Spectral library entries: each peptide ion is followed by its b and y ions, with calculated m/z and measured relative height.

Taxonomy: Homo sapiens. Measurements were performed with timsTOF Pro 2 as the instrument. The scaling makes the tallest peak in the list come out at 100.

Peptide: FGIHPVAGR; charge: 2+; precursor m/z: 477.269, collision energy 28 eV
175.119 37 y1
303.178 17 y3
402.246 36 y4
455.240 5 b4
499.299 100 y5
552.293 9 b5
636.358 48 y6
651.361 17 b6
749.442 5 y7
779.420 11 b8
806.463 20 y8

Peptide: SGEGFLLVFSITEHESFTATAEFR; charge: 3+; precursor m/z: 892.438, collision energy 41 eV
274.103 100 b3
322.187 79 y2
331.125 51 b4
478.193 72 b5
522.267 31 y4
591.277 75 b6
623.315 16 y5
648.304 54 y11 2+
694.352 15 y6
704.361 33 b7
795.400 48 y7
803.430 48 b8
819.892 90 y14 2+
936.942 15 y16 2+
986.476 60 y17 2+
1026.999 42 b19 2+
1029.500 73 y9
1037.530 15 b10
1043.018 82 y18 2+
1099.560 16 y19 2+
1150.614 42 b11
1173.094 15 y20 2+
1201.605 81 y21 2+
1295.601 16 y11

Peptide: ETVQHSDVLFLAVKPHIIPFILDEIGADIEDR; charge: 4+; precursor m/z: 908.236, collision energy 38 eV
419.188 24 y3
444.725 37 y8 2+
448.709 37 b8 2+
505.251 37 b9 2+
509.246 16 y9 2+
532.273 64 y4
578.785 74 b10 2+
595.283 26 b5
635.327 77 b11 2+
647.299 20 y5
670.846 44 b12 2+
679.844 9 y12 2+
718.337 38 y6
720.380 8 b13 2+
775.358 100 y7
797.342 32 b7
801.904 44 y14 2+
858.446 65 y15 2+
888.442 20 y8
896.411 10 b8
901.483 80 b16 2+
958.025 44 b17 2+
1009.495 11 b9
1014.568 36 b18 2+
1017.485 24 y9
1132.512 37 y10
1136.628 28 b20 2+
1156.563 20 b10
1181.144 46 y21 2+
1193.170 8 b21 2+
1245.596 28 y11
1249.712 8 b22 2+
1307.226 33 b23 2+
1358.680 19 y12
1371.747 32 b24 2+
1439.753 26 b13

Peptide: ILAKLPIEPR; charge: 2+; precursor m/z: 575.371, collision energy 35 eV
227.175 66 b2
272.172 57 y2
426.307 14 b4
611.351 100 y5
724.435 33 y6
923.567 40 y8

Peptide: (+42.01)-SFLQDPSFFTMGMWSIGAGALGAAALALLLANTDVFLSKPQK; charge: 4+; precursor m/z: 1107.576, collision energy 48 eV
372.224 31 y3
390.202 16 b3
633.288 16 b5
700.435 16 y6
1007.091 100 y19 2+
1071.120 41 y21 2+
1111.510 33 b9
1163.181 36 y23 2+
1191.691 62 y24 2+
1255.721 88 y26 2+
1276.690 69 y11
1347.727 17 y12
1355.779 17 y28 2+

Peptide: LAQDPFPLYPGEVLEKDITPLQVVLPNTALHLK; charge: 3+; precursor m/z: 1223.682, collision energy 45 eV
397.256 24 y3
428.214 100 b4
672.335 17 b6
893.520 37 y8
1006.604 63 y9
1064.054 17 b19 2+
1065.120 44 y19 2+
1105.673 42 y10
1204.741 17 y11
1282.686 20 b23 2+
1312.755 95 y24 2+
1332.220 17 b24 2+
1332.800 24 y12

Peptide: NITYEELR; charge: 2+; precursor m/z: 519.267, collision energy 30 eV
288.203 32 y2
329.182 17 b3
417.246 48 y3
546.288 36 y4
709.352 40 y5
810.399 100 y6

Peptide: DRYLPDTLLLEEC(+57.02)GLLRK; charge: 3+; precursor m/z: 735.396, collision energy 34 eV
373.721 16 y6 2+
416.298 100 y3
431.209 64 b7 2+
438.242 61 y7 2+
487.751 100 b8 2+
529.382 59 y4
559.305 33 y9 2+
586.404 77 y5
746.434 16 y6
760.362 44 b6
861.410 17 b7
875.477 39 y7
974.494 50 b8
1004.519 89 y8
1087.578 44 b9
1117.603 33 y9
1200.662 61 b10

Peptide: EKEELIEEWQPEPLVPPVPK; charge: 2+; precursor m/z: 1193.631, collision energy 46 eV
387.187 100 b3
516.230 18 b4
537.340 71 y5
629.314 52 b5
1000.483 61 b8
1072.640 52 y10

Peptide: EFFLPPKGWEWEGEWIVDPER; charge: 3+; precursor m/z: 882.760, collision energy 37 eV
277.118 15 b2
401.214 100 y3
424.187 73 b3
457.740 8 y7 2+
458.750 18 b8 2+
516.241 45 y4
537.271 60 b4
615.293 48 y10 2+
615.310 95 y5
616.311 29 b10 2+
634.324 35 b5
708.333 18 y11 2+
709.351 58 b11 2+
728.394 77 y6
731.376 8 b6
773.872 38 b12 2+
802.383 15 b13 2+
866.904 31 b14 2+
914.473 49 y7
916.493 32 b8
959.944 29 b15 2+
1016.486 21 b16 2+
1043.516 11 y8
1055.505 40 y17 2+
1100.537 34 y9
1102.572 7 b9
1112.047 40 y18 2+
1185.581 50 y19 2+
1229.580 14 y10
1231.615 36 b10
1415.659 8 y11
1417.694 22 b11
1546.737 14 b12

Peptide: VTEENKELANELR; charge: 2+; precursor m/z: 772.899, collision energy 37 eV
288.203 27 y2
417.246 51 y3
459.209 31 b4
531.289 77 y4
573.251 32 b5
602.326 36 y5
701.346 30 b6
715.410 100 y6
844.452 14 y7
972.547 14 y8
1086.590 14 y9
1257.596 13 b11
1344.675 30 y11

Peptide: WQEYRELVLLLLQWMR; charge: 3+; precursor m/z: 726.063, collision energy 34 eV
306.159 5 y2
315.145 15 b2
423.736 31 y6 2+
446.701 5 b6 2+
492.239 35 y3
503.243 14 b7 2+
552.777 61 b8 2+
609.319 31 b9 2+
620.297 58 y4
665.861 44 b10 2+
722.403 29 b11 2+
733.381 100 y5
763.352 22 b5
846.465 49 y6
867.000 11 y13 2+
892.395 5 b6
931.521 11 y14 2+
959.549 24 y7
995.551 5 y15 2+
1005.479 13 b7
1072.634 22 y8
1104.547 18 b8
1217.631 9 b9
1330.715 17 b10
1443.799 17 b11

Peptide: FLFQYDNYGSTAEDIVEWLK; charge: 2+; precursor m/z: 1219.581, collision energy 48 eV
261.160 50 b2
446.276 100 y3
536.287 16 b4
575.319 34 y4
674.387 37 y5
1031.541 18 y8
1091.483 58 b8
1203.626 50 y10
1347.679 16 y12
1510.742 18 y13
1536.664 79 b13